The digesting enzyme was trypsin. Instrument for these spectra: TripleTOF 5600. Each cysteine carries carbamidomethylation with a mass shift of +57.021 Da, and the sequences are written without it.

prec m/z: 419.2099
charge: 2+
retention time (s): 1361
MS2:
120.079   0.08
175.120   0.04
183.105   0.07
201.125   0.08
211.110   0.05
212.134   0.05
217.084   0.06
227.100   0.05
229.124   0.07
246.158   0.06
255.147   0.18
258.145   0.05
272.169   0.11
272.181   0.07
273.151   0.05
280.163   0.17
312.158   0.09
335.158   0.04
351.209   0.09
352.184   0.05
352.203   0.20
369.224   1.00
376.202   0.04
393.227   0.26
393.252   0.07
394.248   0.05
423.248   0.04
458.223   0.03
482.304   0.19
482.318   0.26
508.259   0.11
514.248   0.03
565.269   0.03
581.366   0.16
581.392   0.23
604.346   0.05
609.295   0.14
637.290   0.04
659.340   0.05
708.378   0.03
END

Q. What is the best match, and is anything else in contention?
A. EVTDFAR (confidence 99%)

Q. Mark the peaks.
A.
imm F 120.079
y1 175.120
a2 201.125
b2-H2O 211.110
b2 229.124
y2 246.158
b3-H2O 312.158
y3-NH3 376.202
y3 393.227
y4 508.259
y5 609.295
y6 708.378

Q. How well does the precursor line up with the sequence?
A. The calculated m/z is 419.2087, so the error is +2.9 ppm.